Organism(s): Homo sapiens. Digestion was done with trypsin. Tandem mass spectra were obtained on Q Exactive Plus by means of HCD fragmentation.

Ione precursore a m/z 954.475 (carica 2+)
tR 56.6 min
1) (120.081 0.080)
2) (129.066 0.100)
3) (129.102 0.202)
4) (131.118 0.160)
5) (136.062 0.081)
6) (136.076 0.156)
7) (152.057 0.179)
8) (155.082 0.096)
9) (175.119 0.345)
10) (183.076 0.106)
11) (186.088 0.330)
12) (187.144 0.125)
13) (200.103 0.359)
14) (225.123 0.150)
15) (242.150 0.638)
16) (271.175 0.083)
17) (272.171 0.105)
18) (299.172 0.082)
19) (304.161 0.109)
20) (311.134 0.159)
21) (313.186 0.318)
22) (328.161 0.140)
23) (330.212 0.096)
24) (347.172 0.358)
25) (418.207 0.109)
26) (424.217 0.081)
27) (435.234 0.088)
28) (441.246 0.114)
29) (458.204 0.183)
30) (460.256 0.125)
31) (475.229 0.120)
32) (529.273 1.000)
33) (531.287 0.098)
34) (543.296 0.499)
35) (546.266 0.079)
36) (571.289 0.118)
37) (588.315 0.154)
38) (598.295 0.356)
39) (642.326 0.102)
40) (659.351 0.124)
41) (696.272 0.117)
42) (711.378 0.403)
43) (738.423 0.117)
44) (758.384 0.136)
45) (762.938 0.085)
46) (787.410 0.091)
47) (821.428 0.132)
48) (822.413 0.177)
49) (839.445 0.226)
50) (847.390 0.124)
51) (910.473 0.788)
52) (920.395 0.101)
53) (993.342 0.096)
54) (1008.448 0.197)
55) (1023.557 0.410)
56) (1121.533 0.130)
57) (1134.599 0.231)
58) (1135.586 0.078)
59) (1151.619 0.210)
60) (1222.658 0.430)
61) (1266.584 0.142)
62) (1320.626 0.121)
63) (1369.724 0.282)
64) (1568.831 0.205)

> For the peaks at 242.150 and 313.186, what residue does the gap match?
Here the gap is 71.036, a match for alanine (A) with its residue mass of 71.037.

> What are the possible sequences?
IQAQFAQLAQLS(ph)PQER (almost certain, 99%)

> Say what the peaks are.
529.273 (y4) | 910.473 (y8-H3PO4) | 242.150 (b2) | 1222.658 (y11-H3PO4) | 1023.557 (y9-H3PO4) | 711.378 (y6-H3PO4) | 200.103 (int(QA)) | 347.172 (int(AQF)) | 598.295 (y5-H3PO4) | 175.119 (y1) | 313.186 (b3) | 1369.724 (y12-H3PO4) | 839.445 (y7-H3PO4) | 1151.619 (y10-H3PO4) | 1568.831 (y14-H3PO4) | 1008.448 (y8) | 588.315 (b5) | 225.123 (b2-NH3) | 328.161 (int(QAQ)) | 1121.533 (y9) | 460.256 (int(FAQL)) | 659.351 (b6) | 1320.626 (y11) | 475.229 (int(QAQF)) | 571.289 (b5-NH3) | 696.272 (y5) | 441.246 (b4) | 304.161 (y2) | 418.207 (int(AQFA)) | 642.326 (b6-NH3) | 920.395 (y7-NH3) | 787.410 (b7) | 424.217 (b4-NH3) | 120.081 (immonium F)

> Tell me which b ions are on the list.
b2, b3, b4, b5, b6 and b7.

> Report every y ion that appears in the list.
y1, y2, y4, y5, y8, y9 and y11.

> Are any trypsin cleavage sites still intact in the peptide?
None present.